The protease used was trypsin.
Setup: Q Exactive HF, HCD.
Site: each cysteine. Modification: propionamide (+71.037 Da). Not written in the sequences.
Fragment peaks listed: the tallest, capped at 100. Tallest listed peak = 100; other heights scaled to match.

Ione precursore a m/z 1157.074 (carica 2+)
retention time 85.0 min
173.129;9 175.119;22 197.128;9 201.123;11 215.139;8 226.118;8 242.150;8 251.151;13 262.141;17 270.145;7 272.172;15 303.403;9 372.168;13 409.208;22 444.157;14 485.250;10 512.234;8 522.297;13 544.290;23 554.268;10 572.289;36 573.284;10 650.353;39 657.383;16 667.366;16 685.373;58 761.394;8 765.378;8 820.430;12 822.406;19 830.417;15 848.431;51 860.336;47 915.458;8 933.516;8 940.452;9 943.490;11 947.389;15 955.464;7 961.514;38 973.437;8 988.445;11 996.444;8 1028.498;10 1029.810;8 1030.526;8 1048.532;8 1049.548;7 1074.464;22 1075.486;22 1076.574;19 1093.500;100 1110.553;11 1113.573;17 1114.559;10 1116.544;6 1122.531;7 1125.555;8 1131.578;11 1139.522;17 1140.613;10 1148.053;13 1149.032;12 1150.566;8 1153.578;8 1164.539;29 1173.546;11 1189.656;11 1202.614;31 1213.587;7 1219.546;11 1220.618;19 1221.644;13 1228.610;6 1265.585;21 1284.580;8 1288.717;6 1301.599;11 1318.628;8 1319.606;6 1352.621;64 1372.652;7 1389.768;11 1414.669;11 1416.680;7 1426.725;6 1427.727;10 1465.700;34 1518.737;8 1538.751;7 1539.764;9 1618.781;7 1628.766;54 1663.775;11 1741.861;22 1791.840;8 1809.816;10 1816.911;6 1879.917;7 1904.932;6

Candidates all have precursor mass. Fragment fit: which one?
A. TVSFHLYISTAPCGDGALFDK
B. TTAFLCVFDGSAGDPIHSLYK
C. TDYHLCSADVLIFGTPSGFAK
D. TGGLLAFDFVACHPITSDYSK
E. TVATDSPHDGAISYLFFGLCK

Choose A, TVSFHLYISTAPCGDGALFDK. Counting the matched b and y ions gives 24 for A, 1 for B, 0 for C, 2 for D and 3 for E.

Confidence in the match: 99%
Ion assignments:
  173.129 a2+
  201.123 b2+
  242.150 internal GAL
  251.151 internal HL
  262.141 y2+
  270.145 b3-H2O+
  372.168 internal SFH
  409.208 y3+
  444.157 internal PCGD
  485.250 internal SFHL
  522.297 y4+
  544.290 a5+
  554.268 b5-H2O+
  572.289 b5+
  650.353 y6+
  667.366 b6-H2O+
  685.373 b6+
  765.378 y7+
  822.406 y8+
  830.417 b7-H2O+
  848.431 b7+
  933.516 a8+
  961.514 b8+
  996.444 y9+
  1030.526 b9-H2O+
  1048.532 b9+
  1075.486 y10-H2O+
  1093.500 y10+
  1131.578 b10-H2O+
  1148.053 prec-H2O++
  1164.539 y11+
  1202.614 b11-H2O+
  1220.618 b11+
  1265.585 y12+
  1352.621 y13+
  1465.700 y14+
  1628.766 y15+
  1663.775 b15+
  1741.861 y16+
  1791.840 b17+
  1904.932 b18+